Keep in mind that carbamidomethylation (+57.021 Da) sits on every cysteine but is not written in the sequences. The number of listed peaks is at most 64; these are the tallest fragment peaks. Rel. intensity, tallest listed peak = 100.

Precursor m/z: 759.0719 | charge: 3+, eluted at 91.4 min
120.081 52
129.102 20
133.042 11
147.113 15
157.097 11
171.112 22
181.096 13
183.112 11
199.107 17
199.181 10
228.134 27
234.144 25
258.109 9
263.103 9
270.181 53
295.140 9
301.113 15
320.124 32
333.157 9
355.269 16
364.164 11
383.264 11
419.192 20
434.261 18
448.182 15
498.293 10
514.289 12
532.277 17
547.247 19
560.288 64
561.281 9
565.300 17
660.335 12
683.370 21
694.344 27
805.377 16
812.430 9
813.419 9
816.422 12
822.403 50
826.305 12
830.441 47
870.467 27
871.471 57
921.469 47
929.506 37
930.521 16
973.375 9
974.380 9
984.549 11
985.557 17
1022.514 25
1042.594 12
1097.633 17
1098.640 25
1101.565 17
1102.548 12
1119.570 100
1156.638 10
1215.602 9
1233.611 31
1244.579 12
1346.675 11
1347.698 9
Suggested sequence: VGLIDGQFVINPTVQEMSLSK
ID confidence: 0.99
Error: +0.4 ppm
Bonds covered: 17 of 20
Observed mass: 2274.194 Da
Fragment matches: 147.113 (y1), 234.144 (y2), 434.261 (y4), 565.300 (y5), 694.344 (y6), 822.403 (y7), 921.469 (y8), 1022.514 (y9), 1119.570 (y10), 560.288 (y10²⁺), 1233.611 (y11), 157.097 (b2), 270.181 (b3), 383.264 (b4), 498.293 (b5), 683.370 (b7), 830.441 (b8), 929.506 (b9), 1042.594 (b10), 1156.638 (b11), 805.377 (y7-NH3), 1101.565 (y10-H2O), 1102.548 (y10-NH3), 1215.602 (y11-H2O), 812.430 (b8-H2O), 813.419 (b8-NH3), 129.102 (a2), 355.269 (a4), 171.112 (internal-GL), 181.096 (internal-PT-H2O), 199.107 (internal-PT), 228.134 (internal-IN), 258.109 (internal-QE), 301.113 (internal-DGQ), 333.157 (internal-GQF), 448.182 (internal-DGQF), 120.081 (F immonium)

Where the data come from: Biological source: Marchantia polymorpha. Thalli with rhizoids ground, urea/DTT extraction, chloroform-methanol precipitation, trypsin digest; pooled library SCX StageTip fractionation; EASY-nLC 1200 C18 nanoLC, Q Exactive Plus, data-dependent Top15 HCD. Experimental condition: run type: fraction series; material: thallus with rhizoids; pooled conditions: Tak-1, Tak-2, Mpfer-1, Mpmri-1; extract: strong cation exchange fractionation; fraction: SCX fraction 5. Digestion protease: trypsin. Spectra were acquired by HCD fragmentation; the instrument was Q Exactive Plus.